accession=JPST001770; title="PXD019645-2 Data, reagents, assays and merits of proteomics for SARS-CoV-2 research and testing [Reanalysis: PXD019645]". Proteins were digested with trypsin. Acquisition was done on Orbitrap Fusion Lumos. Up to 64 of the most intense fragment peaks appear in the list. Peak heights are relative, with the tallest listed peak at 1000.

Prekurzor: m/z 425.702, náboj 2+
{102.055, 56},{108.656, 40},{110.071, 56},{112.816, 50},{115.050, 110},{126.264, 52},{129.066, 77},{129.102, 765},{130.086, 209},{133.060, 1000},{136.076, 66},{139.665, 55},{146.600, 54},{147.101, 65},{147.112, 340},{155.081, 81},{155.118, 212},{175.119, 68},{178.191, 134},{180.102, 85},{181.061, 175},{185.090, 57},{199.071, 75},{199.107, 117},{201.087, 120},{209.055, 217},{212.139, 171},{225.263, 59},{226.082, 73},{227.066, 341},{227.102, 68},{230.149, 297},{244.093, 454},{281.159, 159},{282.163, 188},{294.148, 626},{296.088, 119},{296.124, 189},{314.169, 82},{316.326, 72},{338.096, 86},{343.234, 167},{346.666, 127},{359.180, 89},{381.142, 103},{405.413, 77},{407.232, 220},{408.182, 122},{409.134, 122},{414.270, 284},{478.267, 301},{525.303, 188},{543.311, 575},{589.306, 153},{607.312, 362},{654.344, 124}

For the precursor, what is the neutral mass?
In daltons, 849.389, from (m/z − 1.00728) × 2.

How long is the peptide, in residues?
It contains 7 residues.

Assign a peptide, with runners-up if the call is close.
DQEALM[+15.9949]K
Probability correct: 99%

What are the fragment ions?
102.055,Imm-E
129.102,y1-H2O
130.086,y1-NH3
147.112,y1
226.082,b2-H2O
227.066,b2-NH3
230.149,y2-CH4SO
244.093,b2
294.148,y2
314.169,internal EAL
343.234,y3-CH4SO
359.180,y6-H2O 2+
407.232,y3
414.270,y4-CH4SO
478.267,y4
543.311,y5-CH4SO
589.306,y5-H2O
607.312,y5

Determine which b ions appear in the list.
b2.

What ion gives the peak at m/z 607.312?
The ion at m/z 607.312 is y5, corresponding to the last 5 residues (EALMK), charge 1+.

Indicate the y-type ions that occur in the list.
y1, y2, y3, y4 and y5.

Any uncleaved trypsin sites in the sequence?
Missed sites: 0.